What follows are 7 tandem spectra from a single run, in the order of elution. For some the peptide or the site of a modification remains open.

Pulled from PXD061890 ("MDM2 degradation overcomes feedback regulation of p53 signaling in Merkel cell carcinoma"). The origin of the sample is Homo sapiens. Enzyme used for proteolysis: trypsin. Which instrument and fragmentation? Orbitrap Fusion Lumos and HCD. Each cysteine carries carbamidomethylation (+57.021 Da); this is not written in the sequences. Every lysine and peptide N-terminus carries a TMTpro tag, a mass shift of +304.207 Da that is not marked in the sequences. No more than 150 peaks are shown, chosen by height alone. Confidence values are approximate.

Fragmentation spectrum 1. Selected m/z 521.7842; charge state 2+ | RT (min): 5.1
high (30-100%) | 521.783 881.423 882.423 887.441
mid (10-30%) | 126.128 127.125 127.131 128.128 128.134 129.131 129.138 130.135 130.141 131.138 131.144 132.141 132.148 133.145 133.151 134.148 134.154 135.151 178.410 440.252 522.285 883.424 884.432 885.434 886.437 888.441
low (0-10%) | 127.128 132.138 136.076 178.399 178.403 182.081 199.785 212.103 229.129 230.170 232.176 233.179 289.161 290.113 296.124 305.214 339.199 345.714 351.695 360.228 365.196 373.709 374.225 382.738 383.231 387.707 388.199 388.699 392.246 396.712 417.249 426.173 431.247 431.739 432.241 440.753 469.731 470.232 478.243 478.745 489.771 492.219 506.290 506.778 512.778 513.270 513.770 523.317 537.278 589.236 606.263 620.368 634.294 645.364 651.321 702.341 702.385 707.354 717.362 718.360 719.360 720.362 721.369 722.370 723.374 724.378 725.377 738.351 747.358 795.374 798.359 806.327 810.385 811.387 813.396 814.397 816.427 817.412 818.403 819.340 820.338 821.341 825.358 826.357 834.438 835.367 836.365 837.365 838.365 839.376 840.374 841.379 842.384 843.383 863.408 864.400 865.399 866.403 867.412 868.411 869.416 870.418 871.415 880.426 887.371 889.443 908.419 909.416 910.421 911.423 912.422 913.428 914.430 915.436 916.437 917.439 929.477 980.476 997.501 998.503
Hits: unknown
Observed mass: 1041.554 Da

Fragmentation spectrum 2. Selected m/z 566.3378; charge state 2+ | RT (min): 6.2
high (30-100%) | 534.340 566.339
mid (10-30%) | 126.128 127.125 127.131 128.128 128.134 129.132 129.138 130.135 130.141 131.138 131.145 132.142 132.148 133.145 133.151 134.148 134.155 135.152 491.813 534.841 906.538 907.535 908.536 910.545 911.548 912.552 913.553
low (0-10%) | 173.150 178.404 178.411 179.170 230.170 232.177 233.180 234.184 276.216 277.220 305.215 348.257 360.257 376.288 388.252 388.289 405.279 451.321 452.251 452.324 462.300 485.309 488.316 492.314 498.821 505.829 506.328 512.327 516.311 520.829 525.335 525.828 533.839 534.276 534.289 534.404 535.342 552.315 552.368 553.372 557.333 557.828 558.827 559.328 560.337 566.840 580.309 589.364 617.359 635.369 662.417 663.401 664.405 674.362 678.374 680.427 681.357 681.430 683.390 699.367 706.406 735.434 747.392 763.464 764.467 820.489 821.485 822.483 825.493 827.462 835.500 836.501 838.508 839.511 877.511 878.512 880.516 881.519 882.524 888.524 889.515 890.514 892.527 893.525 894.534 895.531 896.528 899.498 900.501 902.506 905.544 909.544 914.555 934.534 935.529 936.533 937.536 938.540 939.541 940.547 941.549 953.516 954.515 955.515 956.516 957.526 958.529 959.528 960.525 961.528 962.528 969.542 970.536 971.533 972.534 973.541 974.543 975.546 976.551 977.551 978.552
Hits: unassigned
Observed mass: 1130.661 Da

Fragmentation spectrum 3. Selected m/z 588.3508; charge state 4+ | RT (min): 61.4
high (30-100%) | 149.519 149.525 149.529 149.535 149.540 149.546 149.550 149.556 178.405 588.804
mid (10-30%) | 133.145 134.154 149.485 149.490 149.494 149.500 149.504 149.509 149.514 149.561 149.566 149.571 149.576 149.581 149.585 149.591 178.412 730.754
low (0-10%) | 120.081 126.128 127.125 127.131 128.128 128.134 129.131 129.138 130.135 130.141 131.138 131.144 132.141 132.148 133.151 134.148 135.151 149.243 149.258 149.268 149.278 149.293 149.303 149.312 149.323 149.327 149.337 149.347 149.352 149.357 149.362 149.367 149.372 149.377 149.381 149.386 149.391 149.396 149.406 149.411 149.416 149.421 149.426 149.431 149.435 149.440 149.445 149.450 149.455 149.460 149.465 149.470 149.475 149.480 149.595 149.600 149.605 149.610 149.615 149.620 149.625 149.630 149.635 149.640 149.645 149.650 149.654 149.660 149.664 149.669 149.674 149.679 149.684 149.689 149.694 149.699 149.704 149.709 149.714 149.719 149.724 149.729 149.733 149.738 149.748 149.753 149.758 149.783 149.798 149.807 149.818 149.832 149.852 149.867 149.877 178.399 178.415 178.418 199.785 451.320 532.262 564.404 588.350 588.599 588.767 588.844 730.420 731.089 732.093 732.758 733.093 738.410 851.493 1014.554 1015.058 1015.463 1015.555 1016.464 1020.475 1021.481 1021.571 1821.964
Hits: unidentified
Observed mass: 2349.374 Da

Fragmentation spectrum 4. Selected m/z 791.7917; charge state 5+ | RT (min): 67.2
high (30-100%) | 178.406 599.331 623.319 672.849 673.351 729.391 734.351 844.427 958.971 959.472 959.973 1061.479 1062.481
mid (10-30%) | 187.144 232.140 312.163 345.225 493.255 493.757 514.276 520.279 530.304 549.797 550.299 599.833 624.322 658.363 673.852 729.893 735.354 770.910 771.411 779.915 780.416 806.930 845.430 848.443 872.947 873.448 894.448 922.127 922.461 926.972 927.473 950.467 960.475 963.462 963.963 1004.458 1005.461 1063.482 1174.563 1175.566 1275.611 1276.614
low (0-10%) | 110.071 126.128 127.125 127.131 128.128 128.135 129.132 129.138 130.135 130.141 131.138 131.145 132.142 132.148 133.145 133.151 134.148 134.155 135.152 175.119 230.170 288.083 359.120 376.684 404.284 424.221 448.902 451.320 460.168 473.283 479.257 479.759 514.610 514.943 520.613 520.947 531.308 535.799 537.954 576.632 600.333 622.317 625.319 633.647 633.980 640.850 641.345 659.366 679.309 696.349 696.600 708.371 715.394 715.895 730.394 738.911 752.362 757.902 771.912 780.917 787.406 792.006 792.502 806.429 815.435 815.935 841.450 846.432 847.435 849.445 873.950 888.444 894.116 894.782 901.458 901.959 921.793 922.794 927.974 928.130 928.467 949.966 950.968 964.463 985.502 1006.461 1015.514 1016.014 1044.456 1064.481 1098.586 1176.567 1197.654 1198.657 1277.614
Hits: none found
Observed mass: 3953.922 Da

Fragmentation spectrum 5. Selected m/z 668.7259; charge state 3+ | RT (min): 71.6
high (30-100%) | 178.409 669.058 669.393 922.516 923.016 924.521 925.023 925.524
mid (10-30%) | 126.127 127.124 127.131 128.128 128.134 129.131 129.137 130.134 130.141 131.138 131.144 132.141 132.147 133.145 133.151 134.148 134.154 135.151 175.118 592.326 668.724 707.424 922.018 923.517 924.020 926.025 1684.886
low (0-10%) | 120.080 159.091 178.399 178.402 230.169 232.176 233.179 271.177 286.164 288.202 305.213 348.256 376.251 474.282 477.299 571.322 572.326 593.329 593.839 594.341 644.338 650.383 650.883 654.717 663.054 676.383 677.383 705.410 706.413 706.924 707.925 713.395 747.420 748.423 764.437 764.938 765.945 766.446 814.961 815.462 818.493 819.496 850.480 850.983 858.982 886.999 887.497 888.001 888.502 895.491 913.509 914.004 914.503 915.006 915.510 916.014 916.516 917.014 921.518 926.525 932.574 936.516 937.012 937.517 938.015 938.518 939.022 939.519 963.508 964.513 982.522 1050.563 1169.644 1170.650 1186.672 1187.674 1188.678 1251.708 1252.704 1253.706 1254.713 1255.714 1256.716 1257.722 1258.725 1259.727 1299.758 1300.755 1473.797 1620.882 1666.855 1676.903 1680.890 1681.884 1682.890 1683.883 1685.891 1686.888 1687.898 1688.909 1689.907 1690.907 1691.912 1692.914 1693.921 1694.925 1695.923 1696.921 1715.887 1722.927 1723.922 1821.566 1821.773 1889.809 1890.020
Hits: none found
Observed mass: 2003.156 Da

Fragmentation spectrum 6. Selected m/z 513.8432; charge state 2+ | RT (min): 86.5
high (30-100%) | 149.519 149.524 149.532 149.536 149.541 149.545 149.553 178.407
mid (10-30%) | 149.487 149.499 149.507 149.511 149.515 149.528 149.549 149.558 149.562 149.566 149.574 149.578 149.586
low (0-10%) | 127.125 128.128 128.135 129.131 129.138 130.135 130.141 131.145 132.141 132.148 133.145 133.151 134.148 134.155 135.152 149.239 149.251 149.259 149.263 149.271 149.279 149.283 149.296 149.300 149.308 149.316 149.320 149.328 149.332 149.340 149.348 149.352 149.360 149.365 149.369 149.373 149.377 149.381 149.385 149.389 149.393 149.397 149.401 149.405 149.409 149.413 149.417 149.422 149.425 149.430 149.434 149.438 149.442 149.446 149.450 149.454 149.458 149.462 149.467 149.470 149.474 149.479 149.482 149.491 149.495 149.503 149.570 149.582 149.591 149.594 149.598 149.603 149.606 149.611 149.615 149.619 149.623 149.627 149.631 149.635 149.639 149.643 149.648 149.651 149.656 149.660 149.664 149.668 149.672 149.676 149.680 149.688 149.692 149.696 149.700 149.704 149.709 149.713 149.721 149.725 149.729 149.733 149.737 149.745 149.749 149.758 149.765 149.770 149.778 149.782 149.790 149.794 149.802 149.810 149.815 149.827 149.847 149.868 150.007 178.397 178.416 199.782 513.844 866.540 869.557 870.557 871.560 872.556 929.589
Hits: no confident match
Observed mass: 1025.672 Da

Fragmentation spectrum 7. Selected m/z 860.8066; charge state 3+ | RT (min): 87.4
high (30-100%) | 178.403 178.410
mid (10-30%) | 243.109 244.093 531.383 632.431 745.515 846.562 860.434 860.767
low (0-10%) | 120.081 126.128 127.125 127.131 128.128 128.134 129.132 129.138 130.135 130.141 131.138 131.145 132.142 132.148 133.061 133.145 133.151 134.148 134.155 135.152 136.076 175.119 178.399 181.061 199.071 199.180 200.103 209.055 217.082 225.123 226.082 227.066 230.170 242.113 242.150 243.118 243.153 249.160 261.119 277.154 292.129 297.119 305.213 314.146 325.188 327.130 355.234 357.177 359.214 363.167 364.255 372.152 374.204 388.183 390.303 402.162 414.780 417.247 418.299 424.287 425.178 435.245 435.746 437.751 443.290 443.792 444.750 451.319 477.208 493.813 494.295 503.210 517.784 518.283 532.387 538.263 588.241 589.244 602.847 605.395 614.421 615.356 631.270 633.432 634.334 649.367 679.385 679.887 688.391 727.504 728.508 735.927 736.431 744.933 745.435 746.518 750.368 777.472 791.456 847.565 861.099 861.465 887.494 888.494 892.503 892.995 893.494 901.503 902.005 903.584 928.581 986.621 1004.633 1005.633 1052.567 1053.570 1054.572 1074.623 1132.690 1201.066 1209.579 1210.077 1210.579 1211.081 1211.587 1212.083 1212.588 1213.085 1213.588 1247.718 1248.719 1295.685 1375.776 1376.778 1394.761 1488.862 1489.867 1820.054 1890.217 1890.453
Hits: none found
Observed mass: 2579.398 Da